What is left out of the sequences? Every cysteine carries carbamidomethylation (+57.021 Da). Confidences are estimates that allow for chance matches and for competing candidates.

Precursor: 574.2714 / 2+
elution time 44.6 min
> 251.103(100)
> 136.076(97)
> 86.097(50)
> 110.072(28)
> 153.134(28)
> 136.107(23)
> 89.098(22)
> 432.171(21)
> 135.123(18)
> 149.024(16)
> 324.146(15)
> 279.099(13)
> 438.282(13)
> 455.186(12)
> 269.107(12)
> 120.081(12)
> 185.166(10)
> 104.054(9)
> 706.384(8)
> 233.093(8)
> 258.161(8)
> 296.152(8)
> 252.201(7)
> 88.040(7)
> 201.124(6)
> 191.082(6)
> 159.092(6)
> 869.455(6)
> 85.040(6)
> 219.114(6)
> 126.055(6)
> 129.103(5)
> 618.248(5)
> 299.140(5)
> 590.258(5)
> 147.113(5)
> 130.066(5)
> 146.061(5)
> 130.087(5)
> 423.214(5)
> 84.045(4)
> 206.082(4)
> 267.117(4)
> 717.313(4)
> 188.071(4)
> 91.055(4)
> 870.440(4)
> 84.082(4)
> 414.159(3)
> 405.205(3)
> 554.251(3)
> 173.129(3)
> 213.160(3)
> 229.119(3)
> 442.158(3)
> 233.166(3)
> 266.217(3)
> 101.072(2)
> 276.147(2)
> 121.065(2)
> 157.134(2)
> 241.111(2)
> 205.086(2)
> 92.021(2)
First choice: DYYMHWVK(+6.02)
How sure: high
Modifications: a heavy SILAC label on K8 | Molecular formula: C49[13C]6H72N12O13S | Calculated monoisotopic mass: 1146.5264 Da | Intensity explained: 63% | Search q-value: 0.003
Ions assigned:
> 251.103(100) "a2"
> 136.076(97) "Y immonium"
> 86.097(50) "n/a"
> 110.072(28) "H immonium"
> 153.134(28) "y1"
> 136.107(23) "y1-17"
> 89.098(22) "n/a"
> 432.171(21) "internal YMH"
> 135.123(18) "y1-18"
> 149.024(16) "n/a"
> 324.146(15) "internal HW"
> 279.099(13) "b2"
> 438.282(13) "y3"
> 455.186(12) "internal MHW"
> 269.107(12) "internal MH"
> 120.081(12) "n/a"
> 185.166(10) "n/a"
> 104.054(9) "M immonium"
> 706.384(8) "y5"
> 233.093(8) "n/a"
> 258.161(8) "n/a"
> 296.152(8) "internal HW-28"
> 252.201(7) "y2"
> 88.040(7) "a1"
> 201.124(6) "n/a"
> 191.082(6) "n/a"
> 159.092(6) "W immonium"
> 869.455(6) "y6"
> 85.040(6) "n/a"
> 219.114(6) "n/a"
> 126.055(6) "n/a"
> 129.103(5) "n/a"
> 618.248(5) "internal YMHW"
> 299.140(5) "n/a"
> 590.258(5) "n/a"
> 147.113(5) "n/a"
> 130.066(5) "n/a"
> 146.061(5) "n/a"
> 130.087(5) "n/a"
> 423.214(5) "internal HWV"
> 84.045(4) "n/a"
> 206.082(4) "n/a"
> 267.117(4) "n/a"
> 717.313(4) "n/a"
> 188.071(4) "n/a"
> 91.055(4) "n/a"
> 870.440(4) "n/a"
> 84.082(4) "n/a"
> 414.159(3) "n/a"
> 405.205(3) "n/a"
> 554.251(3) "n/a"
> 173.129(3) "n/a"
> 213.160(3) "n/a"
> 229.119(3) "n/a"
> 442.158(3) "b3"
> 233.166(3) "n/a"
> 266.217(3) "n/a"
> 101.072(2) "n/a"
> 276.147(2) "n/a"
> 121.065(2) "n/a"
> 157.134(2) "n/a"
> 241.111(2) "internal MH-28"
> 205.086(2) "n/a"
> 92.021(2) "n/a"

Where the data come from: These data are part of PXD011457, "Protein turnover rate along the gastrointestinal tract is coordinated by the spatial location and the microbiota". Species sampled: Mus musculus. Proteins were subjected to digestion with trypsin. Fragmentation by HCD.